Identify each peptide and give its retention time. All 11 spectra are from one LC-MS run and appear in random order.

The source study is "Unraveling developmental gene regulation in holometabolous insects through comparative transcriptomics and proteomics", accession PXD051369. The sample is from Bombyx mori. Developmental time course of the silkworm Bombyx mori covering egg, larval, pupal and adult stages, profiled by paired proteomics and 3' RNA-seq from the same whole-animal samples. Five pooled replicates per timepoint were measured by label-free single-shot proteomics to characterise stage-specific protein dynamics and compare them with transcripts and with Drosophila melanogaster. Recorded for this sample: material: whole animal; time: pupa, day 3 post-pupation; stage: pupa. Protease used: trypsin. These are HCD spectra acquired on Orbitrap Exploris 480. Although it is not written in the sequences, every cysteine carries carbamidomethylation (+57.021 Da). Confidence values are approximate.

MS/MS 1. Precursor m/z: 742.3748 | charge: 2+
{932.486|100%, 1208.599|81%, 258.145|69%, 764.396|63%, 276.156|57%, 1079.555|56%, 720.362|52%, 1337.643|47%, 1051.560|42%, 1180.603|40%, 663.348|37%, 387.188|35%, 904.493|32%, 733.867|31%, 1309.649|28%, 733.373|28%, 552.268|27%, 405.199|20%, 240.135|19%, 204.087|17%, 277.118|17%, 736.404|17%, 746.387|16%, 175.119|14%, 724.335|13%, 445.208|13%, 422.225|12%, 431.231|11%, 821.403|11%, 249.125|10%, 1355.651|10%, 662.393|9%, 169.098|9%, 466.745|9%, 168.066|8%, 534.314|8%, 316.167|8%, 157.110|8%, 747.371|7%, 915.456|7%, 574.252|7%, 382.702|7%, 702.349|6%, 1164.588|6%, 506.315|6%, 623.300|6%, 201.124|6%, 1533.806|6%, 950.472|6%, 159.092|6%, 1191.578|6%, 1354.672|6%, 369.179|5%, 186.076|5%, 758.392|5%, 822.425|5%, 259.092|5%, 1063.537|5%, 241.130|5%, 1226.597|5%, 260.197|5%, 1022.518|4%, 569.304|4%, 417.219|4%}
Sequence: RTYIETPAFEEK
Probability correct: 99%
Peaks accounted for: 276.16 y2 +EK | 405.20 y3 +E | 552.27 y4 +F | 623.30 y5 +A | 720.36 y6 +P | 821.40 y7 +T | 1063.54 y9 +IE | 1226.60 y10 +Y | 663.35 b5 | 764.40 b6 +T | 382.70 b6^2 | 431.23 b7^2 +P | 932.49 b8 +A | 466.75 b8^2 | 1079.56 b9 +F | 1208.60 b10 +E | 1337.64 b11 +E | 258.15 y2-H2O | 387.19 y3-H2O | 702.35 y6-H2O | 241.13 b2-NH3 | 746.39 b6-H2O | 747.37 b6-NH3 | 422.23 b7-H2O^2 | 915.46 b8-NH3 | 1191.58 b10-NH3 | 736.40 a6 | 904.49 a8 | 1051.56 a9 | 1180.60 a10 | 1309.65 a11 | 733.37 precursor-H2O^2 | 733.87 precursor-NH3^2 | 169.10 internal PA | 249.13 internal FE-CO | 259.09 internal EE | 277.12 internal FE | 316.17 internal PAF | 445.21 internal PAFE | 574.25 internal PAFEE
Recorded at 58.6 min

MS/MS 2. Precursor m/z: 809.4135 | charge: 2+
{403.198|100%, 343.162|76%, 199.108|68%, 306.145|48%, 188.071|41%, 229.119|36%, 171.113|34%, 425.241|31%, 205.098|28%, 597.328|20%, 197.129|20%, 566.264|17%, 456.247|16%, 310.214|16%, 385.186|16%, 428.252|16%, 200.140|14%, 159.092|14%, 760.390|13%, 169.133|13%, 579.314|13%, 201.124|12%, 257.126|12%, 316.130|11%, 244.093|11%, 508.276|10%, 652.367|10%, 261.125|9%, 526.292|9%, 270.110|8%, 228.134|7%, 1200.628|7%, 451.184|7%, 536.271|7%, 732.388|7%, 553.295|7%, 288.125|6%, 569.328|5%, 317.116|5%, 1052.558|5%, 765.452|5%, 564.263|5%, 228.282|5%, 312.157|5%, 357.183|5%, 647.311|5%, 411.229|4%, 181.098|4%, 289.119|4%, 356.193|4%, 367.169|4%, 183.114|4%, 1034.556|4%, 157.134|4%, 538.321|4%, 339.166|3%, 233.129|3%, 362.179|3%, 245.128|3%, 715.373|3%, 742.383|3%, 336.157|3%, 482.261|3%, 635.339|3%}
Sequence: VENLPVIDTAYPTW
Probability correct: 99%
Peaks accounted for: 205.10 y1 +W | 306.15 y2 +T | 403.20 y3 +P | 566.26 y4 +Y | 229.12 b2 +VE | 343.16 b3 +N | 456.25 b4 +L | 553.30 b5 +P | 652.37 b6 +V | 765.45 b7 +I | 1052.56 b10 +DTA | 385.19 y3-H2O | 536.27 b5-NH3 | 635.34 b6-NH3 | 1034.56 b10-H2O | 201.12 a2 | 428.25 a4 | 169.13 internal PV-CO | 171.11 internal PT-CO | 181.10 internal PT-H2O | 197.13 internal PV | 199.11 internal PT | 200.14 internal NL-CO | 228.13 internal NL | 233.13 internal YP-CO | 244.09 internal EN | 261.13 internal YP | 310.21 internal LPV | 336.16 internal TAY | 425.24 internal PVID | 451.18 internal DTAY | 597.33 internal PVIDTA | 159.09 immonium W
Recorded at 113.2 min

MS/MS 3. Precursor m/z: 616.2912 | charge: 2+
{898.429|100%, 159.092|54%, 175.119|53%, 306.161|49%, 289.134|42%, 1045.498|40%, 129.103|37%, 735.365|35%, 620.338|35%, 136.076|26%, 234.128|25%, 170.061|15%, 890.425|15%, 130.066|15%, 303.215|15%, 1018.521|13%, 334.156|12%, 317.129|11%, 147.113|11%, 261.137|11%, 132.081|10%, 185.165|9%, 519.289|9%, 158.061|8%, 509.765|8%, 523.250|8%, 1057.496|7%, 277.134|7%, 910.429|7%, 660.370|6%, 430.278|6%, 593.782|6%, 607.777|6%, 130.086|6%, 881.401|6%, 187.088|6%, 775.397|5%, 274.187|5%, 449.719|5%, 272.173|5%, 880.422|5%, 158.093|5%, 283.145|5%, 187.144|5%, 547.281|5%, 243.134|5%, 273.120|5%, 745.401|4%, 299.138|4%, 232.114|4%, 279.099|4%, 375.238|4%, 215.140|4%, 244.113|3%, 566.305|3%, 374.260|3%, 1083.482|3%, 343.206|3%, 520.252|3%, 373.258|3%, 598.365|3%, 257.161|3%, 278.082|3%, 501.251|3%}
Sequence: WFYDTSEKR
Probability correct: 99%
Peaks accounted for: 175.12 y1 +R | 303.22 y2 +K | 519.29 y4 +SE | 620.34 y5 +T | 735.37 y6 +D | 898.43 y7 +Y | 449.72 y7^2 | 1045.50 y8 +F | 523.25 y8^2 | 334.16 b2 +WF | 158.09 y1-NH3 | 880.42 y7-H2O | 881.40 y7-NH3 | 306.16 a2 | 607.78 precursor-NH3^2 | 279.10 internal YD | 136.08 immonium Y | 159.09 immonium W
Recorded at 52.2 min

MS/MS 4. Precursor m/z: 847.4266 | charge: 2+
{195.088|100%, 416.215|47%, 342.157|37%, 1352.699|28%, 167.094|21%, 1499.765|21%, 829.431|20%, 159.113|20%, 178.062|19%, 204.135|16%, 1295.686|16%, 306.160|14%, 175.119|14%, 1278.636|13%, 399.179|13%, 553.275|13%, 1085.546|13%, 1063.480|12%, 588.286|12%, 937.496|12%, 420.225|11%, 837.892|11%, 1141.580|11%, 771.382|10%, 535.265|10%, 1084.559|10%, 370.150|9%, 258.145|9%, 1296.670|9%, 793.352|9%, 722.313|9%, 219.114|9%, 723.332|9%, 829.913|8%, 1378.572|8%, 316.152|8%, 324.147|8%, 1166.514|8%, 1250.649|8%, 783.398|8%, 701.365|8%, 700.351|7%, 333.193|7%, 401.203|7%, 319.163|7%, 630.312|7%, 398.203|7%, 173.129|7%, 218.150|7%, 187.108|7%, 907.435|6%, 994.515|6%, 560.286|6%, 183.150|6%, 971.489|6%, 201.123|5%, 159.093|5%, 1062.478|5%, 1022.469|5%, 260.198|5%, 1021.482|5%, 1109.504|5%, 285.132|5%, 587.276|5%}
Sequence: GHFGPINSLAFHPDGK
Probability correct: 99%
Peaks accounted for: 204.14 y2 +GK | 319.16 y3 +D | 416.22 y4 +P | 553.28 y5 +H | 700.35 y6 +F | 771.38 y7 +A | 971.49 y9 +SL | 1085.55 y10 +N | 1295.69 y12 +PI | 1352.70 y13 +G | 1499.77 y14 +F | 195.09 b2 +GH | 342.16 b3 +F | 399.18 b4 +G | 994.52 b10 | 1141.58 b11 +F | 1278.64 b12 +H | 187.11 y2-NH3 | 398.20 y4-H2O | 535.27 y5-H2O | 324.15 b3-H2O | 167.09 a2 | 1250.65 a12 | 173.13 internal SL-CO | 201.12 internal SL | 219.11 internal AF
Recorded at 70.3 min

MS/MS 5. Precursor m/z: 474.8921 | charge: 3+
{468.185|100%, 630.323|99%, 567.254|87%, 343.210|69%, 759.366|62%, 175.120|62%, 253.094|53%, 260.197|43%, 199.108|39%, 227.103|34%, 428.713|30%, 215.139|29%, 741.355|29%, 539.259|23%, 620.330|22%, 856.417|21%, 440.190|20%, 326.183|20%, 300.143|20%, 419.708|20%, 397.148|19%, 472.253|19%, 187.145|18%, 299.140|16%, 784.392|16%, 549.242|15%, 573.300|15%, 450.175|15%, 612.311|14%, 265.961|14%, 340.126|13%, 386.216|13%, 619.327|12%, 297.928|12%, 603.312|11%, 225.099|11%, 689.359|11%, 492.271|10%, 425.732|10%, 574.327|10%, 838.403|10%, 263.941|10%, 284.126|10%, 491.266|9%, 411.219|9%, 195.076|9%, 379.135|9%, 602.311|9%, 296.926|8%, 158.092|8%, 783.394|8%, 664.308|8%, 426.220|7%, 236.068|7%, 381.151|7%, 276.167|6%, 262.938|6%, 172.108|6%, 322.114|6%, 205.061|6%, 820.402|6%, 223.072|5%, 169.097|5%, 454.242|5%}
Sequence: DHSGAVPEGTEPAR
Probability correct: 99%
Peaks accounted for: 175.12 y1 +R | 343.21 y3 +PA | 172.11 y3^2 | 472.25 y4 +E | 573.30 y5 +T | 630.32 y6 +G | 759.37 y7 +E | 856.42 y8 +P | 428.71 y8^2 | 253.09 b2 +DH | 340.13 b3 +S | 397.15 b4 +G | 468.19 b5 +A | 567.25 b6 +V | 664.31 b7 +P | 158.09 y1-NH3 | 326.18 y3-NH3 | 454.24 y4-H2O | 612.31 y6-H2O | 741.36 y7-H2O | 838.40 y8-H2O | 419.71 y8-H2O^2 | 322.11 b3-H2O | 379.14 b4-H2O | 450.18 b5-H2O | 549.24 b6-H2O | 225.10 a2 | 440.19 a5 | 539.26 a6 | 169.10 internal PA | 199.11 internal PE-CO | 227.10 internal PE | 284.13 internal PEG
Recorded at 30.4 min

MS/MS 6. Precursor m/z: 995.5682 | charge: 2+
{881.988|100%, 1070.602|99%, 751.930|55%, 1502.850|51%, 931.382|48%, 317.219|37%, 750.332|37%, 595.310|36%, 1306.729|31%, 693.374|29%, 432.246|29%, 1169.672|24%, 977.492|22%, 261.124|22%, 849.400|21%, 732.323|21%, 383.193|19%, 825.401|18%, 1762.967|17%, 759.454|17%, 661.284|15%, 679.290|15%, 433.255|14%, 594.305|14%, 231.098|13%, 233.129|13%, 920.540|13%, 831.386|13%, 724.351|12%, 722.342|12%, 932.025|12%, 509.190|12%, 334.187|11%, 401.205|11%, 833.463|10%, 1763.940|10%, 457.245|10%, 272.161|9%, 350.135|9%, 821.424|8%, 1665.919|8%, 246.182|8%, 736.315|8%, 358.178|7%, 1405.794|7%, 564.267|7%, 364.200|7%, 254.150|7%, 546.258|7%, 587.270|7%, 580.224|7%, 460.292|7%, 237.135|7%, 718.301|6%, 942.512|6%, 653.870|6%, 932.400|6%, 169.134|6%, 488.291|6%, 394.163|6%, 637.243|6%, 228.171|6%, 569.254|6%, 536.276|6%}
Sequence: KVPYPVHVPVDRPYPVK
Probability correct: 99%
Peaks accounted for: 246.18 y2 +VK | 759.45 y6 | 1070.60 y9 +PVD | 1169.67 y10 +V | 1306.73 y11 +H | 653.87 y11^2 | 1405.79 y12 +V | 1502.85 y13 +P | 751.93 y13^2 | 1665.92 y14 +Y | 833.46 y14^2 | 1762.97 y15 +P | 881.99 y15^2 | 228.17 b2 +KV | 488.29 b4 +PY | 920.54 b8 | 460.29 a4 | 233.13 internal PY-CO | 237.14 internal VH | 261.12 internal PY | 334.19 internal PVH | 358.18 internal PYP | 433.26 internal PVHV | 457.25 internal VPYP | 594.31 internal PYPVH | 693.37 internal PYPVHV
Recorded at 61.6 min

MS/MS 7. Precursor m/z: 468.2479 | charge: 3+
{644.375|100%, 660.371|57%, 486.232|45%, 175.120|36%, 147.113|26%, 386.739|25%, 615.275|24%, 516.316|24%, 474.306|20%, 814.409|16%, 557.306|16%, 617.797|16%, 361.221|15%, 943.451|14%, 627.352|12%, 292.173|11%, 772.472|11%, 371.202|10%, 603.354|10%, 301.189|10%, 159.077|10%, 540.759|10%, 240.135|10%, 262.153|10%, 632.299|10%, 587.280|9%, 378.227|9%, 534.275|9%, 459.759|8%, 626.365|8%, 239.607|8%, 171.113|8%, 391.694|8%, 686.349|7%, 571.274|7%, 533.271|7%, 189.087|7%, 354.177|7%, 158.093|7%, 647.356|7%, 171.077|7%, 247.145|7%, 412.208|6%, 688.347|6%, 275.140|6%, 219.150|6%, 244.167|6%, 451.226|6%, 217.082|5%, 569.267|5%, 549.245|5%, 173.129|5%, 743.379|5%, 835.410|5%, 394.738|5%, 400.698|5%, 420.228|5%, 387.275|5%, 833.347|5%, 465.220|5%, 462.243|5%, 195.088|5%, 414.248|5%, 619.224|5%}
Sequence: RVDDEKGELVSR
Probability correct: 99%
Peaks accounted for: 175.12 y1 +R | 262.15 y2 +S | 361.22 y3 +V | 474.31 y4 +L | 603.35 y5 +E | 660.37 y6 +G | 394.74 y7^2 +K | 371.20 b3 +RVD | 486.23 b4 +D | 615.28 b5 +E | 743.38 b6 +K | 400.70 b7^2 +G | 465.22 b8^2 +E | 158.09 y1-NH3 | 354.18 b3-NH3 | 391.69 b7-H2O^2 | 587.28 a5 | 462.24 precursor-H2O^3
Probably mixed in: GLPGHEGAEGAQGPK (3+, m/z 468.90): 147.11 y1 | 171.11 b2 | 244.17 y2 | 301.19 y3 | 557.31 y6 | 686.35 y7 | 814.41 y9 | 943.45 y10
Recorded at 29.3 min

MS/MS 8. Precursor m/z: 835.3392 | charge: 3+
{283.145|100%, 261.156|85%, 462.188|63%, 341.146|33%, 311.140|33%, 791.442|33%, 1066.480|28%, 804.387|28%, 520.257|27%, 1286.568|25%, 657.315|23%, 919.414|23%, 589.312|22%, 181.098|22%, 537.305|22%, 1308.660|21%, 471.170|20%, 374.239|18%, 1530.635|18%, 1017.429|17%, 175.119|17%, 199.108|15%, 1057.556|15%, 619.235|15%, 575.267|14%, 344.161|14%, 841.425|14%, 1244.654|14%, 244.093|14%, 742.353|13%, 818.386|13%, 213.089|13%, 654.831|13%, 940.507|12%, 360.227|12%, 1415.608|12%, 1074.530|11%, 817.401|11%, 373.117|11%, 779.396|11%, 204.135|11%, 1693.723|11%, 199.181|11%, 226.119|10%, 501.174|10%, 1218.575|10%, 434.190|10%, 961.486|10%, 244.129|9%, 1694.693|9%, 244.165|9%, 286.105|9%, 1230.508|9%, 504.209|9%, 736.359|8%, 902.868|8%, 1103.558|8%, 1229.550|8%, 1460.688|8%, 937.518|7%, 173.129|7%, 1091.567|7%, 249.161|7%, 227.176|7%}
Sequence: YFCPDQYDEGYFDFHCVGGK
Probability correct: 99%
Peaks accounted for: 204.14 y2 +GK | 261.16 y3 +G | 360.23 y4 +V | 520.26 y5 +C | 657.32 y6 +H | 804.39 y7 +F | 919.41 y8 +D | 1066.48 y9 +F | 1229.55 y10 +Y | 1286.57 y11 +G | 1415.61 y12 +E | 1530.64 y13 +D | 1017.43 y17^2 | 311.14 b2 +YF | 471.17 b3 +C | 244.13 y3-NH3 | 902.87 y15-NH3^2 | 283.15 a2 | 213.09 internal PD | 244.09 internal DQ | 341.15 internal PDQ | 373.12 internal CPD | 501.17 internal CPDQ | 504.21 internal PDQY | 619.24 internal PDQYD
Recorded at 92.2 min

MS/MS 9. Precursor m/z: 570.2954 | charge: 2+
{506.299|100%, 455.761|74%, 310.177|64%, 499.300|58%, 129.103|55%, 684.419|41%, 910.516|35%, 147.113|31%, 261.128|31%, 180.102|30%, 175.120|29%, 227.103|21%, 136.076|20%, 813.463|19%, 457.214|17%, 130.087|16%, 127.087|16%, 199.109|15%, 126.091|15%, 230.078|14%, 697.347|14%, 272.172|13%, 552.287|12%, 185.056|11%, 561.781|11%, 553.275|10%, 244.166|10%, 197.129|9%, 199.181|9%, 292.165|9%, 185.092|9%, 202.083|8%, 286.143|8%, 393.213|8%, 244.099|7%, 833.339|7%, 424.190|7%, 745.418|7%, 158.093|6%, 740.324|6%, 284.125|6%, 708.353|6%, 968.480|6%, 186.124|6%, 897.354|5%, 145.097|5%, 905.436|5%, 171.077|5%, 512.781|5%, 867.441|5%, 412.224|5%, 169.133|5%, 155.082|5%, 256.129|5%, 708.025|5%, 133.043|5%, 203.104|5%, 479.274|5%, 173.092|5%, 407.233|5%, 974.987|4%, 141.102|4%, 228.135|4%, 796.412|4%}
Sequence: DNPEGKPNLR
Probability correct: 99%
Peaks accounted for: 175.12 y1 +R | 499.30 y4 +PNL | 684.42 y6 +GK | 813.46 y7 +E | 407.23 y7^2 | 910.52 y8 +P | 455.76 y8^2 | 512.78 y9^2 +N | 230.08 b2 +DN | 158.09 y1-NH3 | 202.08 a2 | 561.78 precursor-NH3^2 | 284.13 internal PEG | 412.22 internal PEGK
Recorded at 27.2 min

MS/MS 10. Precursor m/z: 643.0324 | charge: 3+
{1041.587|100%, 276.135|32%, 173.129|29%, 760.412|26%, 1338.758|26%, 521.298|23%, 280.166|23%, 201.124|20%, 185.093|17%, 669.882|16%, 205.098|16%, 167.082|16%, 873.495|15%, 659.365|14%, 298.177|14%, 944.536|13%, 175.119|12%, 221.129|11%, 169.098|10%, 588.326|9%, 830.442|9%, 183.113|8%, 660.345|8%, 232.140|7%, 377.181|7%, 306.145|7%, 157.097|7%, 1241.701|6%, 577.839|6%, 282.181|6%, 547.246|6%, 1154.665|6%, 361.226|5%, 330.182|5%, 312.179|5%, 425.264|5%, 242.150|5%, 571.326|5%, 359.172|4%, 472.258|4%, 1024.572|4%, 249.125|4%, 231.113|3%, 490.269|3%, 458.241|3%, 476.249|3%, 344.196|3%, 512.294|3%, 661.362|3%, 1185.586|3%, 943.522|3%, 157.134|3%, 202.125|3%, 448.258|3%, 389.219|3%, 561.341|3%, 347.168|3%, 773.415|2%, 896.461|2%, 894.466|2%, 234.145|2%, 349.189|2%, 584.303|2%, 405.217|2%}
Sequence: VTFGALPSLPALTAYLHR
Probability correct: 99%
Peaks accounted for: 175.12 y1 +R | 312.18 y2 +H | 425.26 y3 +L | 588.33 y4 +Y | 659.37 y5 +A | 330.18 y5^2 | 760.41 y6 +T | 873.50 y7 +L | 944.54 y8 +A | 1041.59 y9 +P | 521.30 y9^2 | 1154.67 y10 +L | 577.84 y10^2 | 1241.70 y11 +S | 1338.76 y12 +P | 669.88 y12^2 | 201.12 b2 +VT | 405.22 b4 +FG | 476.25 b5 +A | 773.42 b8 +LPS | 512.29 y9-H2O^2 | 661.36 y12-NH3^2 | 183.11 b2-H2O | 458.24 b5-H2O | 571.33 b6-H2O | 173.13 a2 | 448.26 a5 | 157.10 internal PS-CO | 167.08 internal PS-H2O | 169.10 internal PA | 185.09 internal PS | 205.10 internal FG | 221.13 internal TF-CO | 231.11 internal TF-H2O | 242.15 internal GAL | 249.13 internal TF | 276.14 internal FGA | 280.17 internal LPS-H2O | 282.18 internal ALP | 298.18 internal LPS | 306.15 internal TFG | 377.18 internal TFGA | 389.22 internal FGAL
Recorded at 113.9 min

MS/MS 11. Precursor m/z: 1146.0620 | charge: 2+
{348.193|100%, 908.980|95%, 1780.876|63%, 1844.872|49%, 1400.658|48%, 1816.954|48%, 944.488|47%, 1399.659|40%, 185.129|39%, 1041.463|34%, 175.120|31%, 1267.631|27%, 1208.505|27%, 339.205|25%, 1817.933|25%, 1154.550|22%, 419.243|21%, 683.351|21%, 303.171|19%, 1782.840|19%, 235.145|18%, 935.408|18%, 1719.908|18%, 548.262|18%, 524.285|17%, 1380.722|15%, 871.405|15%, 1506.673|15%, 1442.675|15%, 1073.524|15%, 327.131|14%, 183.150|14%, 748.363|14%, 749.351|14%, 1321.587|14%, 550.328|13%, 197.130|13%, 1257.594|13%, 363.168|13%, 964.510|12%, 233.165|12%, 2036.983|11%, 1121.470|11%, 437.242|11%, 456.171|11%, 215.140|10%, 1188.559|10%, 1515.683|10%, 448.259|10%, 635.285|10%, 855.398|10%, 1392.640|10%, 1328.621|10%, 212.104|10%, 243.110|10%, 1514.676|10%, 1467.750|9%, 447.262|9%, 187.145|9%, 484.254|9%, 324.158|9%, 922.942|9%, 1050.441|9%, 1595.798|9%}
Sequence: AIYVPLQNALSADWNSPEM(ox)R
Probability correct: 99%
Peaks accounted for: 175.12 y1 +R | 635.29 y5 | 935.41 y7 +WN | 1050.44 y8 +D | 1121.47 y9 +A | 1208.51 y10 +S | 1321.59 y11 +L | 1392.64 y12 +A | 1506.67 y13 +N | 1844.87 y16 +PLQ | 922.94 y16^2 | 185.13 b2 +AI | 348.19 b3 +Y | 447.26 b4 +V | 484.25 y4-CH4SO | 871.41 y7-CH4SO | 1257.59 y11-CH4SO | 1328.62 y12-CH4SO | 1442.68 y13-CH4SO | 1780.88 y16-CH4SO | 339.21 internal PLQ | 524.29 internal PLQNA
Recorded at 107.5 min